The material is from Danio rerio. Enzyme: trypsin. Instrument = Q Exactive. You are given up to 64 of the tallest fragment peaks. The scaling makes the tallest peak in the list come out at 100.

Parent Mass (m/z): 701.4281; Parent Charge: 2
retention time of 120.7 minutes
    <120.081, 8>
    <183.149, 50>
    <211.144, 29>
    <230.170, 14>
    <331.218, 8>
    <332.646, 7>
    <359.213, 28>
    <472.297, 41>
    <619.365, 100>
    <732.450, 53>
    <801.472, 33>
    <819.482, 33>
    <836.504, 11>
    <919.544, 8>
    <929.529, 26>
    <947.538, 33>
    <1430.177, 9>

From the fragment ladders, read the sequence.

Precursor record: m/z 701.4281 | charge 2+ | neutral mass 1400.842 Da.

Reading from the N-terminal end, the b series starts at a proton (1.007):
b1 359.213: +358.206 = E with the terminal +229.16
b2 472.297: +113.084 = L/I
b3 619.365: +147.068 = F
b4 732.450: +113.085 = L/I
b5 819.482: +87.032 = S
b6 947.538: +128.056 = Q
Interval from the last b ion to the full peptide (MH+ less H2O): 436.30 = a gap, not read here

What the steps support is (+229.16)-ELFLSQ[gap 436.30]; they leave the rest open. Read L as L or I.

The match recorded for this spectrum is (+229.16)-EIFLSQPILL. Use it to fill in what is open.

Gap 436.30 -> PILL (436.305)
Peptide mass: 1400.848 Da (calculated).

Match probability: 0.99
Fragment assignments:
120.081: F immonium
183.149: int. PI-CO
211.144: int. PI
230.170: whole tag
331.218: a1
359.213: b1
472.297: b2
619.365: b3
732.450: b4
801.472: b5-H2O
819.482: b5
919.544: a6
929.529: b6-H2O
947.538: b6